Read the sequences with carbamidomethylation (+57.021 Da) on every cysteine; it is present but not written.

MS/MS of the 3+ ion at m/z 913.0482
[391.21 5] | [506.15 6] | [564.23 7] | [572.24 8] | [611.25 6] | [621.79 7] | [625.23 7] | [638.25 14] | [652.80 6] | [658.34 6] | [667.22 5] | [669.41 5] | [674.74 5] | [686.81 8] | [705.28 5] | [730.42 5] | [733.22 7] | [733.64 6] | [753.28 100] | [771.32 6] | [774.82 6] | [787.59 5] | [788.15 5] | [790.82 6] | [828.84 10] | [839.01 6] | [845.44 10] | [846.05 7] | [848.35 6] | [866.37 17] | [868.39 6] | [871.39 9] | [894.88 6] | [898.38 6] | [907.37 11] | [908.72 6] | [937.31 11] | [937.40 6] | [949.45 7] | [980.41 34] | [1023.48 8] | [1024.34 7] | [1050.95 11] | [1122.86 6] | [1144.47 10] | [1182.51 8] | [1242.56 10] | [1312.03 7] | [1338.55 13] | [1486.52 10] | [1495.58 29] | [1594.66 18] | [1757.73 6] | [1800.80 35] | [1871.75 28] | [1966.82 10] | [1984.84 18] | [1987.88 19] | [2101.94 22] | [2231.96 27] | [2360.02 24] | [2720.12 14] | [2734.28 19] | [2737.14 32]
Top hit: ESCEMNWSDKVEVYNIDDTCSR - 90%
Mods: only the fixed ones; Monoisotopic mass: 2736.1102 Da; Intensity explained: 53%; Protein match: Tektin-4 (Tekt4, Q149S1); Species: Mus musculus; Precursor neutral mass: 2736.123 Da; Residues whose order the peaks leave open: E1-E4, N6-W7, D9-E12, D18-R22
Assignments:
506.15	b4+
572.24	y9++
625.23	b10-H2O++
638.25	y5+
733.22	b6-H2O+
753.28	y6+
848.35	y7-H2O+
866.37	y7+
907.37	p-NH3+++
937.31	b7+
980.41	y8+
1024.34	b8+
1050.95	y17++
1242.56	y10+
1495.58	b12+
1594.66	b13+
1757.73	b14+
1800.80	y15+
1871.75	b15+
1966.82	b16-H2O+
1984.84	b16+
2231.96	y18+

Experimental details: Organism: Mus musculus. Recorded for this sample: material: sperm from caudal epididymis; time: 8 weeks old; multiplexed genotypes: Tmem232 knockout and wild type. The proteins were cleaved with trypsin. Measured on timsTOF Pro. Peaks come from MaxQuant's processed lists, in which most multiply charged fragments are given as 1+.